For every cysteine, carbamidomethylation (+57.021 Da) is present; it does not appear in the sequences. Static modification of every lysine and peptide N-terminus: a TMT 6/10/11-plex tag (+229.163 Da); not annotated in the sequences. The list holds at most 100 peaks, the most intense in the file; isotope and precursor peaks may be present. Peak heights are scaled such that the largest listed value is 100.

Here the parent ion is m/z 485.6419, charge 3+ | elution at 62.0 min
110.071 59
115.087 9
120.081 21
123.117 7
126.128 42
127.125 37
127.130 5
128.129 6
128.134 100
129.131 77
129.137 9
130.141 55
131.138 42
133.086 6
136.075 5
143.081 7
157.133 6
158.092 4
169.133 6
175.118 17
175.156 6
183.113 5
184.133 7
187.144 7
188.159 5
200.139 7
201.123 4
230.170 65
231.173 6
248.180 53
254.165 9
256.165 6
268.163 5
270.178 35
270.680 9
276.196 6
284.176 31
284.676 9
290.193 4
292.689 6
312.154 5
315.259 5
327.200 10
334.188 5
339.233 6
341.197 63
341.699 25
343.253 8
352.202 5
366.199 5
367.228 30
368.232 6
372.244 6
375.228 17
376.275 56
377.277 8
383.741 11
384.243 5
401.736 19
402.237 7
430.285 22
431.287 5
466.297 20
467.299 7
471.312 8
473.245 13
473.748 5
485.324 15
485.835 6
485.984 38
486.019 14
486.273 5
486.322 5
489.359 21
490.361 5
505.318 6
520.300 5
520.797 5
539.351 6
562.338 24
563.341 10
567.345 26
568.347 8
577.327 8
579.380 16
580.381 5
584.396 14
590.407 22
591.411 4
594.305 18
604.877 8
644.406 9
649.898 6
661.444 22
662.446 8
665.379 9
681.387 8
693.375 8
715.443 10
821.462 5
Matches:
- LSHNIATLK | 99%
Theoretical neutral mass: 1453.9022 Da
Precursor mass error: +1.1 ppm
Backbone bonds with an ion: 8 of 8
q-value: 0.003
Marked peaks:
reporter 128.13
reporter 129.13
whole tag 230.17
b4++ 341.20
imm H 110.07
y1+ 376.28
reporter 130.14
reporter 131.14
reporter 126.13
reporter 127.13
b3++ 284.18
b3+ 567.35
b4++ M+1 341.70
y3+ 590.41
b2+ 430.29
y4+ 661.44
y2+ 489.36
b3++ M+1 284.68
reporter 129.14
y1+ M+1 377.28
b3+ M+1 568.35
b1+ 343.25
b4+ 681.39
y4+ M+1 662.45
reporter 128.13
a3+ 539.35
whole tag M+1 231.17
y2+ M+1 490.36
a1+ 315.26
reporter 127.13
b2+ M+1 431.29
y3+ M+1 591.41

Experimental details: Digestion protease: trypsin.